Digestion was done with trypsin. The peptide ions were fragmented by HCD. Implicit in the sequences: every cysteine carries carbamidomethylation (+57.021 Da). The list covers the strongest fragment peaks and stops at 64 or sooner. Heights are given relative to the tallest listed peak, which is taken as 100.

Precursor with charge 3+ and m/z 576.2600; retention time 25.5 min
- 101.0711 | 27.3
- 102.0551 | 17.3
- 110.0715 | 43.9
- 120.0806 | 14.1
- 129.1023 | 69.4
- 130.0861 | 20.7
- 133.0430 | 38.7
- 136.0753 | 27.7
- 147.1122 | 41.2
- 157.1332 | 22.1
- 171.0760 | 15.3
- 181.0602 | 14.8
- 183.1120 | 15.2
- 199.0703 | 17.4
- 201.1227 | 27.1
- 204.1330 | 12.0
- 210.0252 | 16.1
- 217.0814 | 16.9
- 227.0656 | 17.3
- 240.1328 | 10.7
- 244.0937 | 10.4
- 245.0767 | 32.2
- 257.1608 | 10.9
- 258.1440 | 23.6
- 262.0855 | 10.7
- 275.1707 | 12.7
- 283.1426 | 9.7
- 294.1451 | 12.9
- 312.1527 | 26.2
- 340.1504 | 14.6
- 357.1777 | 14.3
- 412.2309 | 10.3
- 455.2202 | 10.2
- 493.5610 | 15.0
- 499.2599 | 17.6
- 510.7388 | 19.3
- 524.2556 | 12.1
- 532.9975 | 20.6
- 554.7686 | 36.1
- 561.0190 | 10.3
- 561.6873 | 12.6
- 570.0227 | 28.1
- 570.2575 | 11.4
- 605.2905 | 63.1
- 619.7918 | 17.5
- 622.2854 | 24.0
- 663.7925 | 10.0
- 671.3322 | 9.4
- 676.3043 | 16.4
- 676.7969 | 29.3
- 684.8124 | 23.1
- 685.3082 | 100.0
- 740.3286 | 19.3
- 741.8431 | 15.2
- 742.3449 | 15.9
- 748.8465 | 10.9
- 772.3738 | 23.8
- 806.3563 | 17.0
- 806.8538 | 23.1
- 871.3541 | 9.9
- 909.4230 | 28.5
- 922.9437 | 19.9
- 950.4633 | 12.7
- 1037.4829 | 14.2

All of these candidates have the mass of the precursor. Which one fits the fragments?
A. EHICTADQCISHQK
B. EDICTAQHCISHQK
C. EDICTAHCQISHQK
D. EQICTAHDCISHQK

Answer: B (EDICTAQHCISHQK).

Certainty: almost certain
Assigned peaks:
  101.07 Imm-Q
  102.06 a1
  110.07 Imm-H
  129.10 y1-18
  130.09 y1-17
  133.04 Imm-C(cam)
  147.11 y1
  183.11 internal-IS-18
  201.12 internal-IS
  217.08 a2
  227.07 b2-18
  245.08 b2
  257.16 y2-18
  258.14 y2-17
  262.09 internal-CT
  275.17 y2
  340.15 b3-18
  412.23 y3
  455.22 y7^2+
  499.26 y4
  510.74 y8-17^2+
  554.77 y9^2+
  570.26 precursor-18^3+
  605.29 y10^2+
  676.30 y11-18^2+
  676.80 y11-17^2+
  685.31 y11^2+
  741.84 y12^2+
  742.34 y12^2+ 13C
  772.37 y6
  909.42 y7
  1037.48 y8